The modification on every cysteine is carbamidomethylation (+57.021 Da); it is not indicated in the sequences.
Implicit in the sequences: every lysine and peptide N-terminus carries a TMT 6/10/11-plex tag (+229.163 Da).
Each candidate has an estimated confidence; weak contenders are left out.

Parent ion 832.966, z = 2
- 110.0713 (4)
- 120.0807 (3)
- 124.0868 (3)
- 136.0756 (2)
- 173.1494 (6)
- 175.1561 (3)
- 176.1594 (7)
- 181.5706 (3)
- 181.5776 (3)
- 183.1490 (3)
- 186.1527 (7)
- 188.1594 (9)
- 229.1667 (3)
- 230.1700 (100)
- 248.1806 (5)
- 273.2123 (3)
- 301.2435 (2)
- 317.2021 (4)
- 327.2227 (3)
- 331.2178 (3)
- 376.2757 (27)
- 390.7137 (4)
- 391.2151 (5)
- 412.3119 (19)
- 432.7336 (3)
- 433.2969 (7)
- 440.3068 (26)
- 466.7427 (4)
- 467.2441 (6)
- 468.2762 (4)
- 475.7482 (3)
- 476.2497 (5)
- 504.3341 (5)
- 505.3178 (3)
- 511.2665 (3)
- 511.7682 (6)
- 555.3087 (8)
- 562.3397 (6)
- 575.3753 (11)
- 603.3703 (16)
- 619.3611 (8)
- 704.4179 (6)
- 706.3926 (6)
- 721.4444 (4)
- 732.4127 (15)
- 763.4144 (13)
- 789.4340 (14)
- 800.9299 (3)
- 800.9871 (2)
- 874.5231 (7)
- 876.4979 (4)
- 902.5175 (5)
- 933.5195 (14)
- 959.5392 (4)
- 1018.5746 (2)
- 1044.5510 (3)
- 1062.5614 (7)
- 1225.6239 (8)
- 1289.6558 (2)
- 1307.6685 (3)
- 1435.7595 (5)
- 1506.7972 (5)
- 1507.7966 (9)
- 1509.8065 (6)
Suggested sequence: PLYEGLGSGGEK
Certainty: 99%
Modifications: only the fixed ones | Calculated mass: 1663.9187 Da | Share of listed intensity explained: 66% | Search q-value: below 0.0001 | Protein: Actin-related protein 10 (Actr10, Q9QZB7) | Residues: 2-13 | Species: Mus musculus | Neutral mass: 1663.917 Da
Peak labels:
immonium Y 136.0756
whole tag 230.1700
b1 327.2227
y1 376.2757
a2 412.3119
b2 440.3068
y2 505.3178
y3 562.3397
a3 575.3753
b3 603.3703
y4 619.3611
a4 704.4179
y5 706.3926
b4 732.4127
y6 763.4144
b5 789.4340
a6 874.5231
y7 876.4979
b6 902.5175
y8 933.5195
b7 959.5392
y9-H2O 1044.5510
y9 1062.5614
y10 1225.6239
b11 1289.6558

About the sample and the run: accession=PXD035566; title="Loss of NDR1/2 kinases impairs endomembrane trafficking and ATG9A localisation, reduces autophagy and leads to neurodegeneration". organism=Mus musculus. The study asks how loss of the kinases NDR1 and NDR2 in neurons affects brain proteostasis, endocytosis and autophagy. Hippocampi from five neuron-specific Ndr1/2 double knockout mice and five control littermates at postnatal day 20 were TMT 10-plex labelled and analysed for total proteome and phosphoproteome. Only two runs are deposited: one high-pH fraction of the total proteome acquired with two fragmentation methods. Conditions of this sample: strain: C57BL/6J background; material: hippocampus; time: postnatal day 20; extract: total proteome (phospho-enrichment flow-through), high-pH reversed-phase fraction; tmt mix: 5 control and 5 Ndr1/2 double knockout hippocampi; fraction: high-pH fraction 4. Cleaved with trypsin. Note that the data were acquired on Orbitrap Eclipse with HCD fragmentation.